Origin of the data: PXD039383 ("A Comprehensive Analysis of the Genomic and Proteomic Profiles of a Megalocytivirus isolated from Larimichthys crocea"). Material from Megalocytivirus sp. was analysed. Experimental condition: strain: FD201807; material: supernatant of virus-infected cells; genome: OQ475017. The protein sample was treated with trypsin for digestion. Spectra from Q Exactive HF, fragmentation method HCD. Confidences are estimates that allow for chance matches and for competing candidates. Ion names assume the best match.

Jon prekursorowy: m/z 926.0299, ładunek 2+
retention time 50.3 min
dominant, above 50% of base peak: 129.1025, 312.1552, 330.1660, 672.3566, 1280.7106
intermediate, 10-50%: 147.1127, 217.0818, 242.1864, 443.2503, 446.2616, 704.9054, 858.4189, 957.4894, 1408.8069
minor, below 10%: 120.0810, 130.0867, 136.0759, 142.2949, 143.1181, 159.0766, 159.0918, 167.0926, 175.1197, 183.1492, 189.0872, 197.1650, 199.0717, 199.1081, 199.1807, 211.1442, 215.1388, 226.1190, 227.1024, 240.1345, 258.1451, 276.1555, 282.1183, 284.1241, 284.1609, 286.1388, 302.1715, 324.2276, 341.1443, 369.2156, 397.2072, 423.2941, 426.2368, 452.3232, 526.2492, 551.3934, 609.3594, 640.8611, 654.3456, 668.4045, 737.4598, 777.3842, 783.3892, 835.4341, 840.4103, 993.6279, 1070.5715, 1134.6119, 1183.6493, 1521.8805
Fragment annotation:
m/z 129.1025: y1-H2O
m/z 130.0867: y1-NH3
m/z 147.1127: y1
m/z 183.1492: int. PL-CO
m/z 189.0872: a2
m/z 199.0717: b2-H2O
m/z 199.1081: int. PE-CO
m/z 211.1442: int. PL
m/z 215.1388: int. TI
m/z 217.0818: b2
m/z 227.1024: int. PE
m/z 242.1864: int. IK
m/z 258.1451: y2-H2O
m/z 276.1555: y2
m/z 284.1241: int. E[+57.0215]P
m/z 286.1388: int. VE[+57.0215]
m/z 302.1715: a3
m/z 312.1552: b3-H2O
m/z 324.2276: int. PLL
m/z 330.1660: b3
m/z 397.2072: int. PEGL
m/z 423.2941: int. PLLV
m/z 443.2503: b4
m/z 446.2616: y4
m/z 452.3232: int. IIKP
m/z 526.2492: int. PEGLE
m/z 609.3594: int. PLLVE[+57.0215]
m/z 640.8611: y11 2+
m/z 654.3456: y6-H2O
m/z 668.4045: b6
m/z 672.3566: y6
m/z 704.9054: y12 2+
m/z 840.4103: y7-H2O
m/z 858.4189: y7
m/z 957.4894: y8
m/z 993.6279: b9
m/z 1070.5715: y9
m/z 1183.6493: y10
m/z 1280.7106: y11
m/z 1408.8069: y12
m/z 1521.8805: y13
Putative peptide: DTIIKPLLVE[+57.0215]PEGLEK
Confidence: good
Also possible: none
Mass error: +2.8 ppm
Protein match: Alpha-2-macroglobulin (A2M, Q7SIH1)
Residues: 898-913
Taxon: Bos taurus
Precursor neutral mass: 1850.045 Da